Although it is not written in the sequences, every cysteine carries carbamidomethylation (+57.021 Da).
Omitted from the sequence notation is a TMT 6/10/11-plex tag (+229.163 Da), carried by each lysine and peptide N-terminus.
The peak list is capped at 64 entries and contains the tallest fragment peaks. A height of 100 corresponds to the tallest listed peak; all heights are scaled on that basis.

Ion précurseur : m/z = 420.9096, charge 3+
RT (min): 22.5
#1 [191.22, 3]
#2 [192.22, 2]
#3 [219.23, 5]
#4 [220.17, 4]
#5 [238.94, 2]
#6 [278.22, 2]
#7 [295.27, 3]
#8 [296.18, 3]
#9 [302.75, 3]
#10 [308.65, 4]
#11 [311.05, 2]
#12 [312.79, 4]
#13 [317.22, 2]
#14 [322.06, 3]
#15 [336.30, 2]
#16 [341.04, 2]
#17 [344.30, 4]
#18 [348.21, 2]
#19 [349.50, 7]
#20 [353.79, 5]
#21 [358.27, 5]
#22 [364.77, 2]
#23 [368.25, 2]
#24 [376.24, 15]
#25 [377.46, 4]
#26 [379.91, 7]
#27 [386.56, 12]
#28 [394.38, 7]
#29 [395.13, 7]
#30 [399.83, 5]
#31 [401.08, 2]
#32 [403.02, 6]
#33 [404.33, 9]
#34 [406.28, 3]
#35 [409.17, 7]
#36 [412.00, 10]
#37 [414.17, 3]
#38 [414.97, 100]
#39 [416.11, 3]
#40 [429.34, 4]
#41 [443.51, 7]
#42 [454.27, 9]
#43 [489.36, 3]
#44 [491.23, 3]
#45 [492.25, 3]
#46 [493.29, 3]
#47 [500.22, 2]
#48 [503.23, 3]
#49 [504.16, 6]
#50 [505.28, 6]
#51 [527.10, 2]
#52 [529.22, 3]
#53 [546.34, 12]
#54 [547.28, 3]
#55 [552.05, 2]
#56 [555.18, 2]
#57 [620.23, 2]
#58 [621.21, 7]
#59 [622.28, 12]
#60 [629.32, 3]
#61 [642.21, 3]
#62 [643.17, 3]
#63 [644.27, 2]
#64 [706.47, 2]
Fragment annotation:
376.24 y1
489.36 y2
546.34 y3
706.47 y4
404.33 y5++
317.22 b1
454.27 b2
386.56 b5++
414.97 precursor-H2O+++
547.28 y3 iso1
Top hit: SHTCGLK
P(correct): 0.99
Could also be: n/a
Mods: only the fixed ones | Formula: C48[13C]8H95N13[15N]2O15S | Theoretical neutral mass: 1259.7062 Da | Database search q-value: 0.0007 | Species: Mus musculus

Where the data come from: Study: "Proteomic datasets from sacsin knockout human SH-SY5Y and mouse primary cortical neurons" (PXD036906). The sample comes from Mus musculus. Peptides were generated by digestion with trypsin. How were the ions fragmented? By CID. The fragment scans are low resolution (about ±0.5 m/z).